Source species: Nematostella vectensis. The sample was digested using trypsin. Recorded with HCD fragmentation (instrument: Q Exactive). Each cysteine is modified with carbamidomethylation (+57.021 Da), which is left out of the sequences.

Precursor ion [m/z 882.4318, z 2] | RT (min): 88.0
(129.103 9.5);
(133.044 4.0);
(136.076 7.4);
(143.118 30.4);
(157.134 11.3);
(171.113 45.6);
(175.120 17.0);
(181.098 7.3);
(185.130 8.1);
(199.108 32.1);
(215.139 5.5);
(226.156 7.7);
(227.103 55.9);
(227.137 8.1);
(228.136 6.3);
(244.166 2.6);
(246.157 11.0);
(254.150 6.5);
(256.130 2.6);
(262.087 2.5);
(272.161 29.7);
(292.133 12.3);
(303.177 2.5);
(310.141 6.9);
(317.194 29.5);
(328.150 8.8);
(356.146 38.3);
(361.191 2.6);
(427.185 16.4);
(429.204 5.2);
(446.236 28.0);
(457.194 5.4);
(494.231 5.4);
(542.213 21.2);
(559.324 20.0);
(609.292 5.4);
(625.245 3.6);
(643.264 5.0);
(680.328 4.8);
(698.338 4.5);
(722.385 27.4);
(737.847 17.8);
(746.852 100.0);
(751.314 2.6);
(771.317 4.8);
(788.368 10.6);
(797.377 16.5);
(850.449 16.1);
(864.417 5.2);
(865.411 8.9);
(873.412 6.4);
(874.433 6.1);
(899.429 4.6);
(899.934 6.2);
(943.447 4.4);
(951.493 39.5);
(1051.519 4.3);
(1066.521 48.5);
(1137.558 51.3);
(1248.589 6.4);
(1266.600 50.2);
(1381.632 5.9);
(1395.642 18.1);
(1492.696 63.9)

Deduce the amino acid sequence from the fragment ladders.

Precursor (2+) at m/z 882.4318: neutral mass 1762.849 Da.

y series | from C-terminus | start H2O + H+ (19.018):
y1 175.120: +156.102 = R
y2 246.157: +71.037 = A
y3 317.194: +71.037 = A
y4 446.236: +129.042 = E
y5 559.324: +113.088 = L/I
y6 722.385: +163.061 = Y
y7 850.449: +128.064 = Q
y8 951.493: +101.044 = T
y9 1066.521: +115.028 = D
y10 1137.558: +71.037 = A
y11 1266.600: +129.042 = E
y12 1395.642: +129.042 = E
y13 1492.696: +97.054 = P
MH+ minus the last y ion: 271.16 = unidentified residues

b series from the N-terminal end, starting value H+ (1.007):
b2 171.113: +170.106 = a gap that may be A + V, or G + L/I (this step gives no order)
b3 272.161: +101.048 = T
b? 698.338: +426.177 = unidentified residues

Together the steps give <170.106>TPEEADTQYLEAAR, with each open stretch written as its mass. I and L are not distinguished.

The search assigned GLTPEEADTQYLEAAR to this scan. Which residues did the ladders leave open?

- GL: calculated 170.106, observed 170.106
Total: 1762.837 Da calculated, 1762.849 Da from the precursor.

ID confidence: very strong
Ion assignments: 175.120 = y1, 246.157 = y2, 317.194 = y3, 446.236 = y4, 559.324 = y5, 722.385 = y6, 850.449 = y7, 951.493 = y8, 1066.521 = y9, 1137.558 = y10, 1266.600 = y11, 1395.642 = y12, 1492.696 = y13, 746.852 = y13++, 797.377 = y14++, 171.113 = b2, 272.161 = b3, 698.338 = b7, 1248.589 = y11-H2O, 737.847 = y13-H2O++, 788.368 = y14-H2O++, 254.150 = b3-H2O, 609.292 = b6-H2O, 680.328 = b7-H2O, 143.118 = a2, 244.166 = a3, 181.098 = int. TP-H2O, 199.108 = int. TP, 215.139 = int. LT, 227.103 = int. PE, 292.133 = int. QY, 310.141 = int. TPE-H2O, 328.150 = int. TPE, 356.146 = int. PEE, 427.185 = int. PEEA, 457.194 = int. TPEE, 542.213 = int. PEEAD, 643.264 = int. PEEADT, 136.076 = imm. Y